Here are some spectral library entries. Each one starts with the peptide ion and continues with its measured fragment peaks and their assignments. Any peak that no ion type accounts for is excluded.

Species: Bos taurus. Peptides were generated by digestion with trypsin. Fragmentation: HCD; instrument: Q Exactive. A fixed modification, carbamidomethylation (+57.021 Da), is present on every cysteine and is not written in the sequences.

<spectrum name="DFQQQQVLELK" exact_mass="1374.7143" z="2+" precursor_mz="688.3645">
<data>
  <p mz="235.11" intensity="100" assignment="a2+"/>
  <p mz="260.20" intensity="48" assignment="y2+"/>
  <p mz="502.32" intensity="41" assignment="y4+"/>
  <p mz="985.57" intensity="39" assignment="y8+"/>
  <p mz="147.11" intensity="35" assignment="y1+"/>
  <p mz="857.52" intensity="30" assignment="y7+"/>
  <p mz="548.31" intensity="29" assignment="y9-H2O++"/>
  <p mz="389.24" intensity="27" assignment="y3+"/>
  <p mz="263.10" intensity="26" assignment="b2+"/>
  <p mz="729.45" intensity="24" assignment="y6+"/>
  <p mz="371.23" intensity="24" assignment="y3-H2O+"/>
  <p mz="968.55" intensity="24" assignment="y8-NH3+"/>
  <p mz="601.39" intensity="21" assignment="y5+"/>
  <p mz="1096.61" intensity="21" assignment="y9-NH3+"/>
  <p mz="840.49" intensity="18" assignment="y7-NH3+"/>
  <p mz="1113.63" intensity="18" assignment="y9+"/>
  <p mz="391.16" intensity="18" assignment="b3+"/>
  <p mz="712.42" intensity="12" assignment="y6-NH3+"/>
</data>
</spectrum>
Assignment confidence: very strong

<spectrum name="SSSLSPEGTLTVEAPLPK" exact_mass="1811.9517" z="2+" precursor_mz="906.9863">
<data>
  <p mz="1351.75" intensity="100" assignment="y13+"/>
  <p mz="676.38" intensity="41" assignment="y13++"/>
  <p mz="1438.77" intensity="32" assignment="y14+"/>
  <p mz="147.11" intensity="26" assignment="y1+"/>
  <p mz="244.17" intensity="24" assignment="y2+"/>
  <p mz="244.09" intensity="24" assignment="b3-H2O+"/>
  <p mz="854.50" intensity="20" assignment="y8+"/>
  <p mz="462.22" intensity="19" assignment="b5+"/>
  <p mz="444.21" intensity="18" assignment="b5-H2O+"/>
  <p mz="525.34" intensity="17" assignment="y5+"/>
  <p mz="654.38" intensity="16" assignment="y6+"/>
  <p mz="1125.65" intensity="14" assignment="y11+"/>
  <p mz="454.30" intensity="13" assignment="y4+"/>
  <p mz="719.89" intensity="13" assignment="y14++"/>
  <p mz="357.18" intensity="13" assignment="b4-H2O+"/>
  <p mz="288.16" intensity="12" assignment="int(SSL)"/>
  <p mz="270.14" intensity="10" assignment="int(SSL-H2O)"/>
</data>
</spectrum>
Assignment confidence: very strong

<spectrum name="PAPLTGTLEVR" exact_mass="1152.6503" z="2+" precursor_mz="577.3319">
<data>
  <p mz="775.43" intensity="100" assignment="y7+"/>
  <p mz="493.29" intensity="76" assignment="y9++"/>
  <p mz="985.57" intensity="63" assignment="y9+"/>
  <p mz="183.15" intensity="42" assignment="int(PL-CO)"/>
  <p mz="674.38" intensity="34" assignment="y6+"/>
  <p mz="169.10" intensity="31" assignment="b2+"/>
  <p mz="141.10" intensity="30" assignment="a2+"/>
  <p mz="484.28" intensity="30" assignment="y9-H2O++"/>
  <p mz="888.52" intensity="26" assignment="y8+"/>
  <p mz="211.14" intensity="25" assignment="int(PL)"/>
  <p mz="274.19" intensity="17" assignment="y2+"/>
  <p mz="312.19" intensity="9" assignment="int(PLT)"/>
  <p mz="175.12" intensity="8" assignment="y1+"/>
  <p mz="1056.61" intensity="8" assignment="y10+"/>
  <p mz="266.15" intensity="7" assignment="b3+"/>
  <p mz="528.81" intensity="6" assignment="y10++"/>
  <p mz="617.36" intensity="6" assignment="y5+"/>
  <p mz="757.42" intensity="5" assignment="y7-H2O+"/>
  <p mz="215.14" intensity="4" assignment="int(LT)"/>
</data>
</spectrum>
Assignment confidence: very strong

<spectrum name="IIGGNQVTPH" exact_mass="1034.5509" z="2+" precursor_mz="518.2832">
<data>
  <p mz="792.37" intensity="100" assignment="y8-NH3+"/>
  <p mz="809.39" intensity="97" assignment="y8+"/>
  <p mz="199.18" intensity="95" assignment="a2+"/>
  <p mz="253.13" intensity="53" assignment="y2+"/>
  <p mz="156.08" intensity="28" assignment="y1+"/>
  <p mz="227.18" intensity="21" assignment="b2+"/>
  <p mz="235.12" intensity="17" assignment="y2-H2O+"/>
  <p mz="354.18" intensity="16" assignment="y3+"/>
  <p mz="461.74" intensity="9" assignment="y9++"/>
  <p mz="752.37" intensity="8" assignment="y7+"/>
  <p mz="791.38" intensity="7" assignment="y8-H2O+"/>
</data>
</spectrum>
Assignment confidence: very strong

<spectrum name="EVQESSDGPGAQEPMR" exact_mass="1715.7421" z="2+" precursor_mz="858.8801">
<data>
  <p mz="942.45" intensity="100" assignment="y9+"/>
  <p mz="403.21" intensity="80" assignment="y3+"/>
  <p mz="1231.54" intensity="72" assignment="y12+"/>
  <p mz="885.43" intensity="62" assignment="y8+"/>
  <p mz="1144.51" intensity="50" assignment="y11+"/>
  <p mz="339.17" intensity="47" assignment="b3-H2O+"/>
  <p mz="1057.47" intensity="44" assignment="y10+"/>
  <p mz="1360.58" intensity="41" assignment="y13+"/>
  <p mz="258.11" intensity="38" assignment="int(QE)"/>
  <p mz="532.26" intensity="38" assignment="y4+"/>
  <p mz="735.82" intensity="35" assignment="y14-H2O++"/>
  <p mz="660.31" intensity="29" assignment="y5+"/>
  <p mz="357.18" intensity="24" assignment="b3+"/>
  <p mz="468.21" intensity="22" assignment="b4-H2O+"/>
  <p mz="211.11" intensity="17" assignment="b2-H2O+"/>
  <p mz="201.12" intensity="17" assignment="a2+"/>
  <p mz="731.35" intensity="16" assignment="y6+"/>
  <p mz="175.12" intensity="14" assignment="y1+"/>
  <p mz="486.22" intensity="12" assignment="b4+"/>
  <p mz="345.14" intensity="11" assignment="int(QES)"/>
  <p mz="788.37" intensity="10" assignment="y7+"/>
  <p mz="555.25" intensity="9" assignment="b5-H2O+"/>
  <p mz="1342.59" intensity="8" assignment="y13-H2O+"/>
  <p mz="229.12" intensity="8" assignment="b2+"/>
  <p mz="573.25" intensity="7" assignment="b5+"/>
  <p mz="228.14" intensity="7" assignment="int(VQ)"/>
  <p mz="849.88" intensity="7" assignment="p-H2O++"/>
  <p mz="744.83" intensity="7" assignment="y14++"/>
  <p mz="240.10" intensity="6" assignment="int(QE-H2O)"/>
  <p mz="1039.46" intensity="6" assignment="y10-H2O+"/>
  <p mz="1213.54" intensity="6" assignment="y12-H2O+"/>
  <p mz="1488.64" intensity="5" assignment="y14+"/>
  <p mz="230.11" intensity="5" assignment="int(QE-CO)"/>
  <p mz="642.28" intensity="5" assignment="b6-H2O+"/>
  <p mz="832.34" intensity="5" assignment="b8+"/>
  <p mz="327.13" intensity="5" assignment="int(DGPG)"/>
  <p mz="850.37" intensity="5" assignment="p-NH3++"/>
  <p mz="443.22" intensity="5" assignment="y8++"/>
  <p mz="775.31" intensity="4" assignment="b7+"/>
</data>
</spectrum>
Assignment confidence: very strong